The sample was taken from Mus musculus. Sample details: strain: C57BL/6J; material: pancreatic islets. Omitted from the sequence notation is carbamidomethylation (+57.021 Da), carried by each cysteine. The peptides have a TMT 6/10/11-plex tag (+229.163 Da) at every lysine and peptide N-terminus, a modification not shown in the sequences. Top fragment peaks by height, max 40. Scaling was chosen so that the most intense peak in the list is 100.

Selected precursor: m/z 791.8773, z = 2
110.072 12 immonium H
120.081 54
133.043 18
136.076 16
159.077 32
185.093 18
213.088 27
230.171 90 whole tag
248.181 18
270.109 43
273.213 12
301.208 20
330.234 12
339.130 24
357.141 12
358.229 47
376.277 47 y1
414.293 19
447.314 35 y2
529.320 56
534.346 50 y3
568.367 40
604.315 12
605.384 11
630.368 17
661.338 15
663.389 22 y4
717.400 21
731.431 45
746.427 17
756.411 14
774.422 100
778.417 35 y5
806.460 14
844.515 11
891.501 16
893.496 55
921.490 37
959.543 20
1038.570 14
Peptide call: HS[Phospho]RDDESAK [strong, 90%]
Modified residues: phosphorylation on S2 | Chemical formula: C56[13C]8H106N17[15N]2O25P | Calculated monoisotopic mass: 1581.7554 Da | Bonds covered: 5 of 8 | Precursor neutral mass: 1581.740 Da | Order not fixed by the main ion series: H1-D4